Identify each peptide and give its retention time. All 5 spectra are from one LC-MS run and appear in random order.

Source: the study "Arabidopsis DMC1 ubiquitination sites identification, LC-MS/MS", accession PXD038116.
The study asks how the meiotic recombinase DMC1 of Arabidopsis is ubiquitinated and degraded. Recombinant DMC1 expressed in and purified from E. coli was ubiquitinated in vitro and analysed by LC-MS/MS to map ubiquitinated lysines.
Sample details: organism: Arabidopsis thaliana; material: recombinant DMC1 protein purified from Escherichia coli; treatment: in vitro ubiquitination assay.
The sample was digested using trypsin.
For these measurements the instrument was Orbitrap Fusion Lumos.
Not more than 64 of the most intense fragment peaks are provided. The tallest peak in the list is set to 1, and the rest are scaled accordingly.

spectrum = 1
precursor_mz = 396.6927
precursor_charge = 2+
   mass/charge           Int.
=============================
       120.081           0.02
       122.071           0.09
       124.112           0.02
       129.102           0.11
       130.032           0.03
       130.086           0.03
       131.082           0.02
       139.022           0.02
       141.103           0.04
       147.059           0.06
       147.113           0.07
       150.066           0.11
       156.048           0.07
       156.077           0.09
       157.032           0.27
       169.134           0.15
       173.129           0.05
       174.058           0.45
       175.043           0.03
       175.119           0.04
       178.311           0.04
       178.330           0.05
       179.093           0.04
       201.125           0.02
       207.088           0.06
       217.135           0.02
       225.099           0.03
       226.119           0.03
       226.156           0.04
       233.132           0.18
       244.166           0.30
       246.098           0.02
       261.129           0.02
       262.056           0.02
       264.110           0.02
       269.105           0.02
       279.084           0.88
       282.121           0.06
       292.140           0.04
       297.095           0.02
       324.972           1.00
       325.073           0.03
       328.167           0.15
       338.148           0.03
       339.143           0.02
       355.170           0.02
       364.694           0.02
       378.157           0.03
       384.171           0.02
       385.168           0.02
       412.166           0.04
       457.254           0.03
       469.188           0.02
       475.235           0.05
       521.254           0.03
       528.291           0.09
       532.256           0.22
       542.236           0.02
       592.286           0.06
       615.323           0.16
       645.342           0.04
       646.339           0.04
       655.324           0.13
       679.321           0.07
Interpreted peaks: {"y1-H2O": 129.102, "y1-NH3": 130.086, "y1": 147.113, "y2-H2O": 226.156, "a2": 233.132, "y2": 244.166, "b2": 261.129, "p-CH4SO++": 364.694, "y4": 475.235, "y5": 532.256, "y6": 645.342}
Putative peptide: M[Oxidation]LGGC[Propionamide]PK
P(correct): 0.99
Other possibilities: none found
Elution time: 15.6 minutes

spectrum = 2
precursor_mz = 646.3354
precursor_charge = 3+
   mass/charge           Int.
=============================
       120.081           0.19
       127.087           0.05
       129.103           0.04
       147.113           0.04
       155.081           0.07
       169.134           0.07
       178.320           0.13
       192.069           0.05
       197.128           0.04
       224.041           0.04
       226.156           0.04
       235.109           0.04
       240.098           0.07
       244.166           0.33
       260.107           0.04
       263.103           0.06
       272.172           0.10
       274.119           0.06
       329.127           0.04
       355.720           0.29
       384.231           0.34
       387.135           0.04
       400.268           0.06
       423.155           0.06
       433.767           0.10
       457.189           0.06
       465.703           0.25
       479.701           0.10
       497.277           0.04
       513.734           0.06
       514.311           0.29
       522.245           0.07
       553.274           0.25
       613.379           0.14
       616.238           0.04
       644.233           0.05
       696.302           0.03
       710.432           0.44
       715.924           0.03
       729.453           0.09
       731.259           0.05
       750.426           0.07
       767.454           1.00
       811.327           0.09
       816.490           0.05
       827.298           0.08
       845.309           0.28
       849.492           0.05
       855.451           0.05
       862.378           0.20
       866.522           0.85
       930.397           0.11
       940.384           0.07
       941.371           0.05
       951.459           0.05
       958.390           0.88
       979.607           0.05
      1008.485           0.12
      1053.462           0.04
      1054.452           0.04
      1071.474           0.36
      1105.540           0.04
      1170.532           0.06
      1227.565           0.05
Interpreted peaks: {"immonium F": 120.081, "internal GP-CO": 127.087, "internal GP": 155.081, "internal PV-CO": 169.134, "internal PV": 197.128, "internal KP": 226.156, "a2": 235.109, "b2": 263.103, "y2": 272.172, "y6++": 355.720, "y7++": 384.231, "y3": 400.268, "b7++": 423.155, "y8++": 433.767, "b8++": 479.701, "y4": 514.311, "y5": 613.379, "a5": 616.238, "b5": 644.233, "y6": 710.432, "y13++": 715.924, "b6": 731.259, "y7-NH3": 750.426, "y7": 767.454, "b7-H2O": 827.298, "b7": 845.309, "y8-NH3": 849.492, "y8": 866.522, "a8": 930.397, "b8-H2O": 940.384, "b8-NH3": 941.371, "b8": 958.390, "y9": 979.607, "b9-H2O": 1053.462, "b9-NH3": 1054.452, "b9": 1071.474, "b11": 1227.565}
Putative peptide: FDEDHSNLIVGPVNKPR
P(correct): 0.99
Other possibilities: none found
Elution time: 40.9 minutes

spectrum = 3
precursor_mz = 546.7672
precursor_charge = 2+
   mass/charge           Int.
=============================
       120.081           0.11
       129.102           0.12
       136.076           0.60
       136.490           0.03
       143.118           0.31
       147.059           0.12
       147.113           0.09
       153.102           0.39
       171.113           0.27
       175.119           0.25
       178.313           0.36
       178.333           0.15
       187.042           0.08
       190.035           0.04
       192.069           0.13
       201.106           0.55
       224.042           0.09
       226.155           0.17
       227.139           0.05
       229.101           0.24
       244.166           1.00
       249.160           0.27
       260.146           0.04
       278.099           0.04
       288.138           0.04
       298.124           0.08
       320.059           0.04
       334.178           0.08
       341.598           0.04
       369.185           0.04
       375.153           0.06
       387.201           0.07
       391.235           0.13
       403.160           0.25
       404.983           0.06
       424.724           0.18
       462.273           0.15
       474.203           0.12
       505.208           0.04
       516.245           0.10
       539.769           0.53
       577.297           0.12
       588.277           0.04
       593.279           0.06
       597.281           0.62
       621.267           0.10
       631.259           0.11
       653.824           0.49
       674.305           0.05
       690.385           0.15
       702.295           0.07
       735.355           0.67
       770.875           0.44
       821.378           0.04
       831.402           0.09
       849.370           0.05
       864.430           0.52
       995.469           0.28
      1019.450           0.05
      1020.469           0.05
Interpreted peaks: {"immonium F": 120.081, "y1-H2O": 129.102, "y1": 147.113, "a2": 201.106, "y2-H2O": 226.155, "y2-NH3": 227.139, "b2": 229.101, "y2": 244.166, "a3": 375.153, "y3": 391.235, "y4": 462.273, "internal C[Propionamide]LDA": 474.203, "y5": 577.297, "b5": 631.259, "a6": 674.305, "y6": 690.385, "b6": 702.295, "b7": 849.370, "y7": 864.430, "y8": 995.469}
Putative peptide: PMC[Propionamide]LDAFPK
P(correct): 0.99
Other possibilities: none found
Elution time: 47.4 minutes

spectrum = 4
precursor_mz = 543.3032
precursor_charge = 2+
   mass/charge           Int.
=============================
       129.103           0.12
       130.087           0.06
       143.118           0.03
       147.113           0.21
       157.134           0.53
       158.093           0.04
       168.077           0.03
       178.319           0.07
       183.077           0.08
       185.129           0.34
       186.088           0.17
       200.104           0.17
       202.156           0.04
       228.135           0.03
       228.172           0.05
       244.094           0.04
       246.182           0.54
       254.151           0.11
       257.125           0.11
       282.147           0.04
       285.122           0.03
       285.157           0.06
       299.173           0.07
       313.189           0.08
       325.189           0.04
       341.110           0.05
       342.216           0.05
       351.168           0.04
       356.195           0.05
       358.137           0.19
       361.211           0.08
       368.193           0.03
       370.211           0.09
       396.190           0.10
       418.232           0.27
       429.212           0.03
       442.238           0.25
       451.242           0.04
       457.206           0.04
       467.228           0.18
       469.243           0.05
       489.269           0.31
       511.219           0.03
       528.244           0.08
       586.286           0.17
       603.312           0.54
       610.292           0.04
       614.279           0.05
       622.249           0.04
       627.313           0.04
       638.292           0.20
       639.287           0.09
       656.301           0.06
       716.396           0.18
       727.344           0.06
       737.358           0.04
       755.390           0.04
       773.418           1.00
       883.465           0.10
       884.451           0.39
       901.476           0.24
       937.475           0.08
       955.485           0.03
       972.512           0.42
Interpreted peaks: {"y1-H2O": 129.103, "y1-NH3": 130.087, "y1": 147.113, "a2": 157.134, "internal QG-CO": 158.093, "b2": 185.129, "internal QG": 186.088, "internal AQ": 200.104, "internal IN": 228.135, "y2-H2O": 228.172, "internal AGD": 244.094, "y2": 246.182, "internal AQG": 257.125, "internal GIN": 285.157, "internal QGI": 299.173, "b3": 313.189, "a4": 342.216, "internal GINA": 356.195, "internal NAGD": 358.137, "y3": 361.211, "b4": 370.211, "y4": 418.232, "y9-H2O++": 442.238, "y9++": 451.242, "y5": 489.269, "y6-NH3": 586.286, "y6": 603.312, "y7": 716.396, "y8": 773.418, "y9-H2O": 883.465, "y9-NH3": 884.451, "y9": 901.476, "y10-NH3": 955.485, "y10": 972.512}
Putative peptide: IAQGINAGDVK
P(correct): 0.99
Other possibilities: none found
Elution time: 36.7 minutes

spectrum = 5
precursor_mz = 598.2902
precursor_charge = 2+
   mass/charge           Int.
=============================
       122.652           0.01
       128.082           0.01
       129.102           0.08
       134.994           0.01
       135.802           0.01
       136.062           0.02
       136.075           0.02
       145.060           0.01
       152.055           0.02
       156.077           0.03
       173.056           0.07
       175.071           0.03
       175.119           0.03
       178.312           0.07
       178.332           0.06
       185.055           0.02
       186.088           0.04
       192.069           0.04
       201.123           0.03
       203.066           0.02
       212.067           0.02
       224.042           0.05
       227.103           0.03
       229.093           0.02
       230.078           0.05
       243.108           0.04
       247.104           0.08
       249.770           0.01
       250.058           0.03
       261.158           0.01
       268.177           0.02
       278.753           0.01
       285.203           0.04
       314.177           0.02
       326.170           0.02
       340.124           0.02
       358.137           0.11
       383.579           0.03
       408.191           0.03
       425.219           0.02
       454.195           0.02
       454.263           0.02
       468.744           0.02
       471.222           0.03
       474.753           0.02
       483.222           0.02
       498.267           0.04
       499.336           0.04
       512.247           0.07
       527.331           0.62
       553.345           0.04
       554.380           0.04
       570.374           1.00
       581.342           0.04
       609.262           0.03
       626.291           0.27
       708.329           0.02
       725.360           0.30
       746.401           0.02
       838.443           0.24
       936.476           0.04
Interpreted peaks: {"immonium Y": 136.075, "a2": 145.060, "b2": 173.056, "y1": 175.119, "b3-H2O": 212.067, "b3": 230.078, "internal GGQ": 243.108, "b4-H2O": 340.124, "b4": 358.137, "y3-NH3": 408.191, "y3": 425.219, "b5-NH3": 454.195, "b5": 471.222, "y8-H2O++": 474.753, "y4": 512.247, "y5-NH3": 609.262, "y5": 626.291, "y6-NH3": 708.329, "y6": 725.360, "y7": 838.443}
Putative peptide: N[Deamidated]GGQLVNSYSR
P(correct): 0.98
Other possibilities: none found
Elution time: 29.2 minutes